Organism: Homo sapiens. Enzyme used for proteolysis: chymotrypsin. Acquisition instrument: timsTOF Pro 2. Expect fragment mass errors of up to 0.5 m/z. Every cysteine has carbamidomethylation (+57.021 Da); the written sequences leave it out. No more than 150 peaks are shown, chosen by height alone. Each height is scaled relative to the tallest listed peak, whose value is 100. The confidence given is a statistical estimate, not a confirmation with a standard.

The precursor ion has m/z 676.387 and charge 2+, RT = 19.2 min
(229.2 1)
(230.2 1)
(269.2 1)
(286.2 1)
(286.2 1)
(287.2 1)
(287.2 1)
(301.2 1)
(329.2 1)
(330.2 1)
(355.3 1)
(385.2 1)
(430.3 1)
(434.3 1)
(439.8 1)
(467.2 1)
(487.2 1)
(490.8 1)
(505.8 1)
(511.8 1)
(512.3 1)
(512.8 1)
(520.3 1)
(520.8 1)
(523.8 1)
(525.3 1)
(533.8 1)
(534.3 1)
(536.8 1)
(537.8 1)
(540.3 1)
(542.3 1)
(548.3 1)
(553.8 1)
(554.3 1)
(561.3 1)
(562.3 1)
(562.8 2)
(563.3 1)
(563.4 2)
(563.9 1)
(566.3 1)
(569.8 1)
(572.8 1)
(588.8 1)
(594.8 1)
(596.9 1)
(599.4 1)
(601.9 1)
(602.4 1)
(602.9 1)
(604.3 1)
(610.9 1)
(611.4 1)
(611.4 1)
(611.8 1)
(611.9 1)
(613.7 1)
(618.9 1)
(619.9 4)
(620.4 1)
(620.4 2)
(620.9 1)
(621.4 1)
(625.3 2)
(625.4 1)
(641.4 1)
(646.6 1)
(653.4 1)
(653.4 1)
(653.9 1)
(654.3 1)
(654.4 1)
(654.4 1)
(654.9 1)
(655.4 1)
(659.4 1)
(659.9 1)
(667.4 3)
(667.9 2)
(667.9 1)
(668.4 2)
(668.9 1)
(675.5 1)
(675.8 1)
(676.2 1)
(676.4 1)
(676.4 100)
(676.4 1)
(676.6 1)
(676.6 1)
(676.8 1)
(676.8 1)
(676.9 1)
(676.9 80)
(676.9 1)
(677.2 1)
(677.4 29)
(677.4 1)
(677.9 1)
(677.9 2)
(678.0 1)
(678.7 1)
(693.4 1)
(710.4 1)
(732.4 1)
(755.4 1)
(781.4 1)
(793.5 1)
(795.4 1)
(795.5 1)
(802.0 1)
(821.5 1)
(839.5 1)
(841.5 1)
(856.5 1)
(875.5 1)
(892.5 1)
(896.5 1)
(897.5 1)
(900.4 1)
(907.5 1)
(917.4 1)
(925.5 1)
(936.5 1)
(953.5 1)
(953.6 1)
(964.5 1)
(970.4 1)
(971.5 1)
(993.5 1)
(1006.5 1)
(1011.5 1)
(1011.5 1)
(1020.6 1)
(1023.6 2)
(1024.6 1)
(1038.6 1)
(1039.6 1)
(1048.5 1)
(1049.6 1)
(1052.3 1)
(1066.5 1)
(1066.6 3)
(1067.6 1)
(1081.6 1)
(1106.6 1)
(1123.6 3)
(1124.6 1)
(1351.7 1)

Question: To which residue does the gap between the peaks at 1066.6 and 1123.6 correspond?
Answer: The gap comes to 57.0. The residue that fits is glycine (G), residue mass 57.0.

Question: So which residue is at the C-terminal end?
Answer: The residue is leucine or isoleucine (L/I).

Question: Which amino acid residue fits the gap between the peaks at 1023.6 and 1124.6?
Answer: Spacing 101.0 -> threonine (T), residue mass 101.0.

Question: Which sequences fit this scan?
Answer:
#1 INTPRKEGGLGPL, 99%

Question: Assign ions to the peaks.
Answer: 229.2 y2; 286.2 y3; 301.2 a3; 329.2 b3; 512.3 y10++; 554.3 a5; 562.8 y11++; 619.9 y12++; 667.4 precursor-H2O++; 693.4 b6-NH3; 710.4 b6; 821.5 b7-H2O; 839.5 b7; 896.5 b8; 925.5 a9; 936.5 b9-NH3; 953.5 b9; 1006.5 y10-NH3; 1023.6 y10; 1024.6 y10 13C; 1048.5 b10-H2O; 1049.6 b10-NH3; 1066.6 b10; 1067.6 b10 13C; 1123.6 b11; 1124.6 y11

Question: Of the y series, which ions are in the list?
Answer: y2, y3, y10, y11 and y12.

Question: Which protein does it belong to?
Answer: Peroxiredoxin-2 (PRDX2, P32119), residues 87 to 99.

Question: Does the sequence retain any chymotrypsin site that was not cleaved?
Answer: The number of missed sites is 1: after L10.